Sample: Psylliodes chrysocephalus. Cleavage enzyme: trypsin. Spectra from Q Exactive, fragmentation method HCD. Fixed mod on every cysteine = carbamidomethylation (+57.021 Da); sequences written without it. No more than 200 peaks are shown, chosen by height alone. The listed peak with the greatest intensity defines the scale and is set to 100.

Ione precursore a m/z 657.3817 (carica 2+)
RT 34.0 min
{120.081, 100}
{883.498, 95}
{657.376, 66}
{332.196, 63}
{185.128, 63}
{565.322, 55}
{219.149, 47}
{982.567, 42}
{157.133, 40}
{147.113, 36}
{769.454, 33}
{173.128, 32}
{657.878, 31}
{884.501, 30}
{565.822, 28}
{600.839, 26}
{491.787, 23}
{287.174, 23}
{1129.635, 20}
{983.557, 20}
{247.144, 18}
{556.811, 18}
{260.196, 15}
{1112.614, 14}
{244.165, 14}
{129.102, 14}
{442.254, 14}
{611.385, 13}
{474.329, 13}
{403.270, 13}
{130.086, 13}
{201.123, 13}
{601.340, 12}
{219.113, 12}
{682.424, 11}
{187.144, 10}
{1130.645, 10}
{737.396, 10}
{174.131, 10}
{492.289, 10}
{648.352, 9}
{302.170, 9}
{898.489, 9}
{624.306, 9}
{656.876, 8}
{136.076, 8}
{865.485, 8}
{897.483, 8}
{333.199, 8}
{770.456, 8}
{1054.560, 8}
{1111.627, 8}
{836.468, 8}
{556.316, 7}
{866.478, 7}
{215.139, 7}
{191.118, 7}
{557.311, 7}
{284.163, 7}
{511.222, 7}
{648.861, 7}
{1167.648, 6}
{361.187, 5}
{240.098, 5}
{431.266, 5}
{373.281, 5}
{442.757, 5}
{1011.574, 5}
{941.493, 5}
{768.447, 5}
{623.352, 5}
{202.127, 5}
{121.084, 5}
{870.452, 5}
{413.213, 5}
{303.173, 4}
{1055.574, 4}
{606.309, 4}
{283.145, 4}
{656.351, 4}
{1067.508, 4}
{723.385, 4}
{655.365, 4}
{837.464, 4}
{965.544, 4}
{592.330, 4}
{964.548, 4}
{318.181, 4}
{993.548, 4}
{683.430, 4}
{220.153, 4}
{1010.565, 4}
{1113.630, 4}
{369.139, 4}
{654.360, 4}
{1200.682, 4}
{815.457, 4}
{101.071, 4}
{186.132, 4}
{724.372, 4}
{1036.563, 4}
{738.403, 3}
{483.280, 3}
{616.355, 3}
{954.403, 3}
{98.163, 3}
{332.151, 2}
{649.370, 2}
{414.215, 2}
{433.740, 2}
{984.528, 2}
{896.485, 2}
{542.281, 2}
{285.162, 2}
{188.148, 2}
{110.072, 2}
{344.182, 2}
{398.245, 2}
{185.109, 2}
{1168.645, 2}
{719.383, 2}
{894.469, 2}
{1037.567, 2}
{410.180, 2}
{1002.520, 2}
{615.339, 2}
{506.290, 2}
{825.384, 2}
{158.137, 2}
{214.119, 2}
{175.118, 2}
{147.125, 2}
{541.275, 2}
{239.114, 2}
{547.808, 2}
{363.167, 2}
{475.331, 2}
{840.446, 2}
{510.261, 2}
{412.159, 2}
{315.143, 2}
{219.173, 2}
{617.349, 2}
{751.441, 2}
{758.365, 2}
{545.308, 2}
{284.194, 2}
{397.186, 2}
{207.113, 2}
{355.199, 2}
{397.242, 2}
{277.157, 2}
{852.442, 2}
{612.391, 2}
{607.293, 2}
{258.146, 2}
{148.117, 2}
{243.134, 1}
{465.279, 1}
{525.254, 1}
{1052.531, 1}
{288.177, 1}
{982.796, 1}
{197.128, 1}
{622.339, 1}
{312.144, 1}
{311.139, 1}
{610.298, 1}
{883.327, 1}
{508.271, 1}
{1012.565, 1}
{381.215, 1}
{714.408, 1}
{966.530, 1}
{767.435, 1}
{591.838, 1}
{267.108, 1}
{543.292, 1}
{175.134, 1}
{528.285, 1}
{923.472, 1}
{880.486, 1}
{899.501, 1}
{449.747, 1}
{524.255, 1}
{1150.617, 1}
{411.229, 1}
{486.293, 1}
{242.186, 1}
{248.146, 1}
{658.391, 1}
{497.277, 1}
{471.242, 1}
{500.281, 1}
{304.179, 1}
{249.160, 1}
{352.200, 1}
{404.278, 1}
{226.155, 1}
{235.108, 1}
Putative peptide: LAFVNSAHTLIK (confident, 99%)
Mods: none
Mass error: -1.1 ppm
Share of listed intensity explained: 67%
Backbone bonds with an ion: 11 of 11
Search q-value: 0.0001
Taxon: Psylliodes chrysocephalus
Observed mass: 1312.749 Da
Labelled peaks: 110.072 -> Imm-H, 120.081 -> Imm-F, 121.084 -> Imm-F iso1, 129.102 -> y1-H2O, 130.086 -> y1-NH3, 147.113 -> y1, 148.117 -> y1 iso1, 157.133 -> a2, 158.137 -> a2 iso1, 185.128 -> b2, 186.132 -> b2 iso1, 187.144 -> TL-CO internal, 188.148 -> TL-CO internal iso1, 191.118 -> AF-CO internal, 197.128 -> TL-H2O internal, 214.119 -> VN internal, 215.139 -> TL internal, 219.113 -> AF internal, 219.149 -> FV-CO internal, 220.153 -> FV-CO internal iso1, 239.114 -> HT internal, 242.186 -> y2-H2O, 247.144 -> FV internal, 248.146 -> FV internal iso1, 260.196 -> y2, 318.181 -> AFV internal, 332.196 -> b3, 333.199 -> b3 iso1, 352.200 -> HTL internal, 361.187 -> FVN internal, 373.281 -> y3, 403.270 -> a4, 410.180 -> NSAH internal, 431.266 -> b4, 433.740 -> y8-NH3^2, 442.254 -> y8^2, 442.757 -> y8^2 iso1, 465.279 -> HTLI internal, 471.242 -> b9^2, 474.329 -> y4, 475.331 -> y4 iso1, 491.787 -> y9^2, 492.289 -> y9^2 iso1, 528.285 -> b5-NH3, 545.308 -> b5, 556.316 -> y10-H2O^2, 556.811 -> y10-NH3^2, 557.311 -> y10-NH3^2 iso1, 565.322 -> y10^2, 565.822 -> y10^2 iso1, 591.838 -> y11-H2O^2, 592.330 -> y11-NH3^2, 600.839 -> y11^2, 601.340 -> y11^2 iso1, 611.385 -> y5, 612.391 -> y5 iso1, 682.424 -> y6, 683.430 -> y6 iso1, 751.441 -> y7-H2O, 769.454 -> y7, 770.456 -> y7 iso1, 865.485 -> y8-H2O, 883.498 -> y8, 884.501 -> y8 iso1, 923.472 -> b9-H2O, 964.548 -> y9-H2O, 965.544 -> y9-NH3, 982.567 -> y9, 1036.563 -> b10-H2O, 1037.567 -> b10-H2O iso1, 1054.560 -> b10, 1111.627 -> y10-H2O, 1112.614 -> y10-NH3, 1129.635 -> y10, 1130.645 -> y10 iso1, 1150.617 -> b11-NH3, 1167.648 -> b11, 1168.645 -> b11 iso1, 1200.682 -> y11
Looks chimeric with: SITLELIQHEK/2 at m/z 655.87, with 201.123 -> b2, 302.170 -> b3, 413.213 -> y3, 541.275 -> y4, 654.360 -> y5, 657.376 -> b6, 767.435 -> y6, 896.485 -> y7